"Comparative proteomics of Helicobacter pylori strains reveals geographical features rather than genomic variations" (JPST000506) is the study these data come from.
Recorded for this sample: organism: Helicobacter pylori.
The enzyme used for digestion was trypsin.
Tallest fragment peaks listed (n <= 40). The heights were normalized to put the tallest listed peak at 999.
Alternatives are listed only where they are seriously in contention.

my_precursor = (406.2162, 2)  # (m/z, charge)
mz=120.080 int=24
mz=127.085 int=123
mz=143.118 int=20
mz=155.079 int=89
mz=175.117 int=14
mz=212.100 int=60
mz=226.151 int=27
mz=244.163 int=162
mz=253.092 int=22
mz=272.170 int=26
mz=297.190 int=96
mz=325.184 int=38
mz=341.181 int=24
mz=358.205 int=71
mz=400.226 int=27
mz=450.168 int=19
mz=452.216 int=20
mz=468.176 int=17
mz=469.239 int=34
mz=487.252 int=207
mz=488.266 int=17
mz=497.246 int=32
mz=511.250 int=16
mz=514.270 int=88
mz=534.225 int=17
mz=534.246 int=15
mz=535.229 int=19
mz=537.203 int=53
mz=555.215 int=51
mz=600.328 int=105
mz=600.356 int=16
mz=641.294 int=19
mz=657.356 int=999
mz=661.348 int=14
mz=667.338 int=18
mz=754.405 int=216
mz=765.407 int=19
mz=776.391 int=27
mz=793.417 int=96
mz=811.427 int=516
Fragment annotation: 244.163 [y2 +PK]; 358.205 [y3 +N]; 487.252 [y4 +E]; 600.328 [y5 +L]; 657.356 [y6 +G]; 754.405 [y7 +P]; 155.079 [b2 +GP]; 212.100 [b3 +G]; 325.184 [b4 +L]; 226.151 [y2-H2O]; 341.181 [y3-NH3]; 469.239 [y4-H2O]; 127.085 [a2]; 297.190 [a4]; 811.427 [p]; 511.250 [internal-PGLEN]
Top hit: GPGLENPK
Confidence: very high, 99%
PTMs: none | Chemical formula: C35H58N10O12 | Calculated mass: 810.4236 Da | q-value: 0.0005 | Protein's organism: Helicobacter pylori | Precursor neutral mass: 810.418 Da | Order not fixed by the main ion series: P7-K8
Probable co-eluting peptide: HDGGTSFNQPR/3 at m/z 405.85, with 175.117 [y1]; 253.092 [b2]; 272.170 [y2]; 400.226 [y3]; 468.176 [b5]; 514.270 [y4]; 555.215 [b6]